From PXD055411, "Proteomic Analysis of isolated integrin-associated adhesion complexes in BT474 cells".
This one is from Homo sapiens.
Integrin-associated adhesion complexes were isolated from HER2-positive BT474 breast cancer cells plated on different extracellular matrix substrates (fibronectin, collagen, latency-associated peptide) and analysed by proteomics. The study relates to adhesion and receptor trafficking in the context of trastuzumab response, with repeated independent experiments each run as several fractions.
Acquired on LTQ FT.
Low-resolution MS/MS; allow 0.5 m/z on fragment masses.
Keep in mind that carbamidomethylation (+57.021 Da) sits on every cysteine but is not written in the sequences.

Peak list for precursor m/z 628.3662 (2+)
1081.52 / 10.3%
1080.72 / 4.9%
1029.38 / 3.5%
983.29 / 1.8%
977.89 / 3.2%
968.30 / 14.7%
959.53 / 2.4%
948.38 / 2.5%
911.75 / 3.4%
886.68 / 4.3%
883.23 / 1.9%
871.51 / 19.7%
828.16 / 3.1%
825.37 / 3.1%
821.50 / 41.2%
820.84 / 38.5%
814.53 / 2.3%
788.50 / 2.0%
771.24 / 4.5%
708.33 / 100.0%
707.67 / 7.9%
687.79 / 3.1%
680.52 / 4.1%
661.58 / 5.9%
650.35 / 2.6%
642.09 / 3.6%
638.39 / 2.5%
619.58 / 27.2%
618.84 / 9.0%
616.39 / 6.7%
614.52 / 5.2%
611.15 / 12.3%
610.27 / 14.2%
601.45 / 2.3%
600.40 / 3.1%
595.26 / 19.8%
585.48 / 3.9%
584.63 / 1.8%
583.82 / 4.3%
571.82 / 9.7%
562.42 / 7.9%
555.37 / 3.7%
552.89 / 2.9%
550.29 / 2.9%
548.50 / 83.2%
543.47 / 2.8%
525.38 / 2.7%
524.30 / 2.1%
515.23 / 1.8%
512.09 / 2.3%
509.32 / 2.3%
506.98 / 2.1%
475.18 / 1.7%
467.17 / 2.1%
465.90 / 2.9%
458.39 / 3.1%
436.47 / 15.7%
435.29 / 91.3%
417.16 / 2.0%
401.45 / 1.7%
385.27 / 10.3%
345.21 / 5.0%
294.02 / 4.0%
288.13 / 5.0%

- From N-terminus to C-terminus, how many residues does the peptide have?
  The peptide has 10 residues.

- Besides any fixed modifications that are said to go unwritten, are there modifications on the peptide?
  Yes (dehydration on the N-terminus).

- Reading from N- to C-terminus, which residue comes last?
  R, arginine.

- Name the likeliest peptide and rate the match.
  {"(-h2o)-ECLPLIIFLR": "almost certain"}

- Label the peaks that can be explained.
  {"288.13": "y2", "385.27": "b3", "417.16": "y3-H2O", "435.29": "y3", "548.50": "y4", "595.26": "b5", "619.58": "p-H2O²⁺", "708.33": "b6", "821.50": "b7", "871.51": "y7", "968.30": "b8", "1081.52": "b9"}

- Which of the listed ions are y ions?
  y2, y3, y4 and y7.